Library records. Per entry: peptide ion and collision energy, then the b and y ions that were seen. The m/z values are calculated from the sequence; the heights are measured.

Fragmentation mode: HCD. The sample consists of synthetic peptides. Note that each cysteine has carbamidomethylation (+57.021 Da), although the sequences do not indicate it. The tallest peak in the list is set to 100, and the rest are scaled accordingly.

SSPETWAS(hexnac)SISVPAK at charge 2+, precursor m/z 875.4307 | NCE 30
147.113 ... 8% [y1]
175.071 ... 1% [b2]
218.150 ... 5% [y2]
315.203 ... 100% [y3]
401.167 ... 5% [b4]
414.271 ... 13% [y4]
501.303 ... 20% [y5]
502.214 ... 4% [b5]
614.387 ... 9% [y6]
688.294 ... 6% [b6]
701.419 ... 15% [y7]
759.331 ... 15% [b7]
991.531 ... 2% [y8]
1062.568 ... 5% [y9]
1248.647 ... 6% [y10]
1349.695 ... 2% [y11]
1478.737 ... 1% [y12]

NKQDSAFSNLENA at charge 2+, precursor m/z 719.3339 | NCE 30
204.098 ... 100% [y2]
243.145 ... 16% [b2]
333.140 ... 19% [y3]
371.204 ... 16% [b3]
396.188 ... 10% [b7²⁺]
446.225 ... 7% [y4]
486.231 ... 22% [b4]
496.725 ... 19% [b9²⁺]
553.267 ... 45% [b10²⁺]
573.263 ... 13% [b5]
617.789 ... 11% [b11²⁺]
644.300 ... 43% [b6]
791.368 ... 44% [b7]
878.400 ... 30% [b8]
992.443 ... 70% [b9]
1105.527 ... 38% [b10]
1234.570 ... 38% [b11]

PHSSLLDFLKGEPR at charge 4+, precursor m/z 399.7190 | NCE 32
175.119 ... 12% [y1]
205.095 ... 2% [b4²⁺]
235.119 ... 52% [b2]
272.172 ... 100% [y2]
293.669 ... 16% [y5²⁺]
322.151 ... 8% [b3]
350.211 ... 17% [y6²⁺]
399.221 ... 2% [b11³⁺]
401.214 ... 2% [y3]
409.183 ... 26% [b4]
423.745 ... 21% [y7²⁺]
458.236 ... 82% [y4]
481.259 ... 37% [y8²⁺]
522.267 ... 32% [b5]
537.801 ... 11% [y9²⁺]
586.331 ... 72% [y5]
635.351 ... 1% [b6]
699.415 ... 26% [y6]
846.483 ... 4% [y7]
961.510 ... 2% [y8]

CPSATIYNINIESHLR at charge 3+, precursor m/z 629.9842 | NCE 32
175.119 ... 17% [y1]
256.651 ... 3% [y4²⁺]
258.091 ... 8% [b2]
288.203 ... 4% [y2]
321.172 ... 9% [y5²⁺]
345.123 ... 7% [b3]
377.714 ... 3% [y6²⁺]
416.160 ... 4% [b4]
425.262 ... 4% [y3]
434.735 ... 3% [y7²⁺]
491.277 ... 3% [y8²⁺]
512.294 ... 39% [y4]
517.208 ... 13% [b5]
629.831 ... 22% [y10²⁺]
630.292 ... 36% [b6]
641.337 ... 75% [y5]
686.373 ... 2% [y11²⁺]
754.421 ... 44% [y6]
793.355 ... 20% [b7]
815.931 ... 3% [y14²⁺]
868.464 ... 100% [y7]
907.398 ... 28% [b8]
981.548 ... 20% [y8]
1020.482 ... 3% [b9]
1095.591 ... 17% [y9]
1258.654 ... 11% [y10]

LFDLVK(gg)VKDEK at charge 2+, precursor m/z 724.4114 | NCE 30
147.113 ... 18% [y1]
261.160 ... 30% [b2]
276.155 ... 43% [y2]
376.187 ... 100% [b3]
391.182 ... 29% [y3]
480.280 ... 5% [y7²⁺]
489.271 ... 24% [b4]
519.277 ... 33% [y4]
536.822 ... 17% [y8²⁺]
588.339 ... 12% [b5]
594.335 ... 40% [y9²⁺]
618.346 ... 39% [y5]
667.869 ... 52% [y10²⁺]
830.477 ... 13% [b6]
860.484 ... 90% [y6]
929.545 ... 11% [b7]
959.552 ... 69% [y7]
1072.636 ... 29% [y8]
1172.667 ... 28% [b9]
1187.663 ... 66% [y9]
1301.710 ... 6% [b10]
1334.731 ... 7% [y10]

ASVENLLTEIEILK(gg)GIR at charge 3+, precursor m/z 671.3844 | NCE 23
159.076 ... 20% [b2]
175.119 ... 11% [y1]
258.145 ... 7% [b3]
288.203 ... 8% [y2]
345.224 ... 36% [y3]
387.187 ... 13% [b4]
407.269 ... 8% [y6²⁺]
587.362 ... 23% [y4]
614.314 ... 16% [b6]
643.377 ... 24% [y10²⁺]
699.919 ... 43% [y11²⁺]
756.461 ... 15% [y12²⁺]
813.483 ... 55% [y13²⁺]
878.004 ... 100% [y14²⁺]
927.538 ... 44% [y15²⁺]
942.573 ... 13% [y7]
957.489 ... 8% [b9]
971.054 ... 13% [y16²⁺]
1199.615 ... 6% [b11]
1285.747 ... 8% [y10]

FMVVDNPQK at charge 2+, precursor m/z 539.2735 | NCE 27
147.113 ... 3% [y1]
279.116 ... 70% [b2]
372.224 ... 19% [y3]
378.185 ... 14% [b3]
400.219 ... 4% [y7²⁺]
465.739 ... 2% [y8²⁺]
486.267 ... 13% [y4]
601.294 ... 25% [y5]
700.362 ... 57% [y6]
799.431 ... 100% [y7]
930.471 ... 11% [y8]

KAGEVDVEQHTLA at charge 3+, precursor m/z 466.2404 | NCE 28
200.139 ... 5% [b2]
203.139 ... 15% [y2]
300.653 ... 6% [b6²⁺]
386.203 ... 22% [b4]
399.211 ... 8% [y7²⁺]
441.246 ... 8% [y4]
485.272 ... 37% [b5]
547.267 ... 15% [b10²⁺]
569.304 ... 11% [y5]
597.791 ... 42% [b11²⁺]
600.299 ... 100% [b6]
654.333 ... 8% [b12²⁺]
698.347 ... 25% [y6]
699.367 ... 31% [b7]
797.415 ... 6% [y7]

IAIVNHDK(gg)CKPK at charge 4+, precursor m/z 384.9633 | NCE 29
147.113 ... 9% [y1]
185.128 ... 25% [b2]
244.166 ... 42% [y2]
372.261 ... 5% [y3]
513.761 ... 48% [y7²⁺]
532.291 ... 6% [y4]
570.783 ... 60% [y8²⁺]
583.293 ... 8% [b9²⁺]
620.317 ... 100% [y9²⁺]
676.859 ... 12% [y10²⁺]
774.429 ... 10% [y5]
889.456 ... 19% [y6]
1026.515 ... 10% [y7]